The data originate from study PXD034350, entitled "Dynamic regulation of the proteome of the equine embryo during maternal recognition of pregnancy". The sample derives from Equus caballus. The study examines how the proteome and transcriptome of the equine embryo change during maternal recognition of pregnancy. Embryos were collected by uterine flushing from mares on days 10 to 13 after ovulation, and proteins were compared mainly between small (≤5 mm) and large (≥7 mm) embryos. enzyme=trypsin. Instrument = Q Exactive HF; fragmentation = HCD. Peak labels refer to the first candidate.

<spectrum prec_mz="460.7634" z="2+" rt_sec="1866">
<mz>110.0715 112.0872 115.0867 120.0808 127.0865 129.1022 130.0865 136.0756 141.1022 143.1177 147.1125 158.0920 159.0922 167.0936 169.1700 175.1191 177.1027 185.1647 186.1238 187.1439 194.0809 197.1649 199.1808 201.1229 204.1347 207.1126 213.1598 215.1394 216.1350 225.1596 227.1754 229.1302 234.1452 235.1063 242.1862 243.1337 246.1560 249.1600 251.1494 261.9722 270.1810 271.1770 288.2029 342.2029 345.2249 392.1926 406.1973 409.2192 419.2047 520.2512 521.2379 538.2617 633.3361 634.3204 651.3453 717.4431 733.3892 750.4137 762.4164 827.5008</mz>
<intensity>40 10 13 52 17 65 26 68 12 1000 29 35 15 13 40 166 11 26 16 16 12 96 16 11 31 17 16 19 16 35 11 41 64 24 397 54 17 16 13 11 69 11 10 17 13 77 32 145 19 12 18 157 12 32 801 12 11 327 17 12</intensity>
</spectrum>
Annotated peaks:
y1 175.12
y2 246.16
y3 409.22
y4 538.26
y5 651.35
y6 750.41
b2 270.18
y1-17 158.09
y2-17 229.13
y3-17 392.19
y4-18 520.25
y4-17 521.24
y5-18 633.34
y5-17 634.32
y6-17 733.39
a1 143.12
a2 242.19
int VI-28 185.16
int YA-28 207.11
int VI 213.16
int IE-28 215.14
int YA 235.11
int IE 243.13
int VIE 342.20
int IEY 406.20
R-17 immonium 112.09
Y immonium 136.08
Proposed peptide: (+57.02)-IVIEYAR (confidence 90%)
Formula: C42H69N11O12
Calculated monoisotopic mass: 919.5127 Da
Matched intensity: 82%
Cleavages seen: 6 of 6
Protein: Beta-hexosaminidase (HEXB, F6VE62)
Stretches of unproven order: none